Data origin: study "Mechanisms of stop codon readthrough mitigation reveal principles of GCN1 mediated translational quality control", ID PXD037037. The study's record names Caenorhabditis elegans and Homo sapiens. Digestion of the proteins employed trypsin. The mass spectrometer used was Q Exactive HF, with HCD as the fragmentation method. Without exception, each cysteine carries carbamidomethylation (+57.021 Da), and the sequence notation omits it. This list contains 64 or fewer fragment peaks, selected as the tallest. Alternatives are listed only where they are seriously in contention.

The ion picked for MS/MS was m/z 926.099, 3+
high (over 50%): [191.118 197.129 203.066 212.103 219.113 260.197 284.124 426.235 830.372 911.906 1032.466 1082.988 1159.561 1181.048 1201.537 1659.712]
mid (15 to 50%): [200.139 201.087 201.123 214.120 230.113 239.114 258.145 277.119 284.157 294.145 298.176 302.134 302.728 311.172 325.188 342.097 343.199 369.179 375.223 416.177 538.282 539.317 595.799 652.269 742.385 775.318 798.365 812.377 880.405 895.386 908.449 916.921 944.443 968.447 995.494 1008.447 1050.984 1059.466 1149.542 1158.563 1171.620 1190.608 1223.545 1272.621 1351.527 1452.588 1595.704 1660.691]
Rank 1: DSVNPVTGAIYPSDHGSALAGM(ox)SEEQK
Estimated confidence: 90%
Other candidates: none
Theoretical neutral mass: 2775.2658 Da; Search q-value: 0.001
Peaks accounted for: b2 203.066; int(TGA-H2O) 212.103; int(TGA) 230.113; y2-NH3 258.145; b3-H2O 284.124; int(PVT) 298.176; b3 302.134; int(VNP) 311.172; int(TGAI) 343.199; b4 416.177; int(PVTGA) 426.235; int(PVTGAI) 539.317; y16-CH4SO²⁺ 798.365; y16²⁺ 830.372; y8 895.386; y17²⁺ 911.906; y18²⁺ 968.447; y9 1008.447; y20²⁺ 1032.466; y21²⁺ 1082.988; y12-CH4SO 1159.561; y23²⁺ 1181.048; y12 1223.545; y16 1659.712